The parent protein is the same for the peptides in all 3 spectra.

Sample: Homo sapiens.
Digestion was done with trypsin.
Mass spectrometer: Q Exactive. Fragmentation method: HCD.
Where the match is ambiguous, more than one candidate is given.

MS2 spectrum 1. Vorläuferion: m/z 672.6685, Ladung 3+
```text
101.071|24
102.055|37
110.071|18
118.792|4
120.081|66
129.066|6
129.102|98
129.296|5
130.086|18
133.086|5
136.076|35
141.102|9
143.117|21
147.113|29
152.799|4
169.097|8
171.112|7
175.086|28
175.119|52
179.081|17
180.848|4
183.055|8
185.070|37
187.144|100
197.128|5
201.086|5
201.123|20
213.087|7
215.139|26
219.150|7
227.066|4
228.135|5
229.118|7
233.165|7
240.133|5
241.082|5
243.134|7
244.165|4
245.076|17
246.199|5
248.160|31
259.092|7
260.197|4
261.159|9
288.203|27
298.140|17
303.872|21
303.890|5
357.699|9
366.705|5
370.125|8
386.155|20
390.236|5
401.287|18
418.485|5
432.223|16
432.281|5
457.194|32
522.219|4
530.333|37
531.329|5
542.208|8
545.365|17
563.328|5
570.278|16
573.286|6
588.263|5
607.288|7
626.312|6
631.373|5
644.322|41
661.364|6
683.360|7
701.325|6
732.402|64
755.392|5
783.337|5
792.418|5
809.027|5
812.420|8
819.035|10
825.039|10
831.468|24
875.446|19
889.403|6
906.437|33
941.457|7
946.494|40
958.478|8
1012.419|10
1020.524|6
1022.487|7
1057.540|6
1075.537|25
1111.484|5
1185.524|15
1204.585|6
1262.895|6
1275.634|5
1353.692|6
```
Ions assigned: 732.402 [y5]; 175.119 [y1]; 644.322 [b6]; 946.494 [y7]; 102.055 [immonium E]; 530.333 [y4]; 288.203 [y2]; 1075.537 [y8]; 831.468 [y6]; 401.287 [y3]; 298.140 [int. EAP]; 1185.524 [b11]; 357.699 [y5-H2O++]; 812.420 [b8]; 542.208 [int. PAEED]; 941.457 [b9]; 626.312 [b6-H2O]; 1204.585 [y9]; 1057.540 [y8-H2O]; 573.286 [b5]; 1275.634 [y10]; 240.133 [int. APA]; 366.705 [y5++]
First choice: DSKLEAPAEEDVW[Oxidation]EILR
Confidence: 0.90

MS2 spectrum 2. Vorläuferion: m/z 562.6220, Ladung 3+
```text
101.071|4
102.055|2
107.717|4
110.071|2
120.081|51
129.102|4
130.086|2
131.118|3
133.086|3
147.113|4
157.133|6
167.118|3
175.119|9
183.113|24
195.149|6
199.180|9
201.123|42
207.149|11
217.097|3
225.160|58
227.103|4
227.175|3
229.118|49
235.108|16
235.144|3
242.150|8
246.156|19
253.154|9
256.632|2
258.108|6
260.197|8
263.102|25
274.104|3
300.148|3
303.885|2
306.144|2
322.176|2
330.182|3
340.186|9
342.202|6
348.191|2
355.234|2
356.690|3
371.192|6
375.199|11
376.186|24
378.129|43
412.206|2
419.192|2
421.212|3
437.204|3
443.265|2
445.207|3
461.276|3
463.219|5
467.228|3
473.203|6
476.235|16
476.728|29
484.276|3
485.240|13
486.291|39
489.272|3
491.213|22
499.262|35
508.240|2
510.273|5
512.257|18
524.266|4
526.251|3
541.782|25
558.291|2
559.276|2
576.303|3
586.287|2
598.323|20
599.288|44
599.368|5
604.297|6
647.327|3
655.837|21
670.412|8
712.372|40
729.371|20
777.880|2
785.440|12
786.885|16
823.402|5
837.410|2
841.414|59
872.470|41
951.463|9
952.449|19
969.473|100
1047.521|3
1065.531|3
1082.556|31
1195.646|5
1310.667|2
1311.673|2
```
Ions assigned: 969.473 [y8]; 841.414 [y7]; 120.081 [immonium F]; 229.118 [b2]; 599.288 [y5]; 378.129 [int. N[Deamidated]FD]; 201.123 [a2]; 712.372 [y6]; 1082.556 [y9]; 476.728 [y8-NH3++]; 541.782 [y9++]; 263.102 [int. N[Deamidated]F]; 376.186 [b3]; 491.213 [b4]; 655.837 [y11++]; 729.371 [y12++]; 598.323 [y10++]; 246.156 [y2]; 952.449 [y8-NH3]; 512.257 [y4]; 235.108 [int. N[Deamidated]F-CO]; 476.235 [y8-H2O++]; 786.885 [y13++]; 485.240 [y8++]; 375.199 [y3]; 951.463 [y8-H2O]; 199.180 [int. LI-CO]; 175.119 [y1]; 242.150 [int. IQ]; 258.108 [int. QE]; 371.192 [int. IQE]; 604.297 [b5]; 342.202 [int. DLI]; 473.203 [b4-H2O]; 1195.646 [y10]; 463.219 [a4]; 823.402 [y7-H2O]; 101.071 [immonium Q]; 227.175 [int. LI]; 576.303 [a5]; 1065.531 [y9-NH3]; 300.148 [y5++]; 489.272 [int. FDLI]; 356.690 [y6++]; 484.276 [int. LIQE]; 421.212 [y7++]; 647.327 [b11-H2O++]; 1311.673 [y11 iso1]; 1310.667 [y11]; 348.191 [a3]; 412.206 [y7-H2O++]; 256.632 [y4++]; 102.055 [immonium E]; 777.880 [y13-H2O++]; 355.234 [int. LIQ]; 586.287 [b5-H2O]; 110.071 [immonium H]
First choice: LN[Deamidated]FDLIQELSHEAR
Confidence: 0.99

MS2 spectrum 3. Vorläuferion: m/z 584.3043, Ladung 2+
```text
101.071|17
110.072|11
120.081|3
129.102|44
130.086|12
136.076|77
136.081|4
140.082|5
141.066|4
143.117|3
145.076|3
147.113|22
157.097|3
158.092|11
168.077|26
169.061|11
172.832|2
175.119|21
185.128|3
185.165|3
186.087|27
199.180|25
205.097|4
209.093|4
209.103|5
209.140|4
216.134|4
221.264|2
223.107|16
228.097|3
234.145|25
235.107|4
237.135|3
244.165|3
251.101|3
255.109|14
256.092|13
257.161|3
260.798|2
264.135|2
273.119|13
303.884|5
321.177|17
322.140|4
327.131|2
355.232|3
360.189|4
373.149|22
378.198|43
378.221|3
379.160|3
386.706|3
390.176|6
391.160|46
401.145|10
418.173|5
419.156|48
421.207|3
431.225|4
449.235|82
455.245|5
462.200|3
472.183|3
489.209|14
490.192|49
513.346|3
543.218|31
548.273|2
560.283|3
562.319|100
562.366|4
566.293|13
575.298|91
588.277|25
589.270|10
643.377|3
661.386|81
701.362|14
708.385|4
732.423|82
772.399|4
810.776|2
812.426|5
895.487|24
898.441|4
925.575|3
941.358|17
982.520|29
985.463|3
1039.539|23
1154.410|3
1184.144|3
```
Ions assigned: 562.319 [y6]; 575.298 [precursor-H2O++]; 449.235 [y5]; 732.423 [y8]; 661.386 [y7]; 136.076 [immonium Y]; 490.192 [b5-NH3]; 419.156 [b4-NH3]; 129.102 [y1-H2O]; 378.198 [y4]; 982.520 [y10]; 186.087 [b2]; 168.077 [b2-H2O]; 234.145 [y2]; 588.277 [b6-H2O]; 895.487 [y9]; 1039.539 [y11]; 147.113 [y1]; 101.071 [a1]; 321.177 [y3]; 223.107 [int. SY-CO]; 489.209 [b5-H2O]; 255.109 [b3-H2O]; 701.362 [b7-H2O]; 273.119 [b3]; 256.092 [b3-NH3]; 130.086 [y1-NH3]; 169.061 [b2-NH3]; 158.092 [a2]; 418.173 [b4-H2O]; 360.189 [y4-H2O]; 235.107 [int. YA]; 431.225 [y5-H2O]; 322.140 [int. SYA]; 216.134 [y2-H2O]; 772.399 [b8-H2O]; 379.160 [int. GSYA]; 421.207 [int. SYAV]; 643.377 [y7-H2O]; 251.101 [int. SY]; 185.128 [int. IA]; 355.232 [int. AVIA]
First choice: QGSYAVIAGSSK
Confidence: 0.99

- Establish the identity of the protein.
  Myosin-binding protein C, cardiac-type (MYBPC3, Q14896).

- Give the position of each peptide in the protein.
  QGSYAVIAGSSK (76-87), DSKLEAPAEEDVWEILR (310-326), LNFDLIQELSHEAR (821-834).

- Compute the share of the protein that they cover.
  Sequence coverage is 3% (43 of 1274 residues).